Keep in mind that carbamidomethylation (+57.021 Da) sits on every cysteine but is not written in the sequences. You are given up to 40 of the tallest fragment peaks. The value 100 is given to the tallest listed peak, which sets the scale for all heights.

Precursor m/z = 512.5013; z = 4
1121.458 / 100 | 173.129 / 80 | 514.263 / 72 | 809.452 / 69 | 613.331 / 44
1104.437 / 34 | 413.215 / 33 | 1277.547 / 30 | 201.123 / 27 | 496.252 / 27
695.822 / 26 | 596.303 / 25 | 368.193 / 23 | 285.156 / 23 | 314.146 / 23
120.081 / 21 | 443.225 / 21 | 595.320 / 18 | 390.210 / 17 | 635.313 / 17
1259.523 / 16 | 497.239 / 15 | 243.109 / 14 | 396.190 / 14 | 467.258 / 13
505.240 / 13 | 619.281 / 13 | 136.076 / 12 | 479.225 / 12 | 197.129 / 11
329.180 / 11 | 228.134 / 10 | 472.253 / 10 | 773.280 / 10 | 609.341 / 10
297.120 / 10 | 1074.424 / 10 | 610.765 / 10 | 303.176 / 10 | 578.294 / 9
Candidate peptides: unidentified
Neutral mass: 2045.976 Da

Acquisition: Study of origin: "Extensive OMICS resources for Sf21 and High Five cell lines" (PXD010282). The study covers Spodoptera frugiperda and Trichoplusia ni. Sample conditions: strain: High Five; material: cells; extract: tryptic peptides, high pH reversed-phase prefractionated; method: MaxQuant Andromeda peak list, HCD FTMS. Enzyme: trypsin. Fragment peaks have been charge-reduced to 1+ wherever their charge could be determined.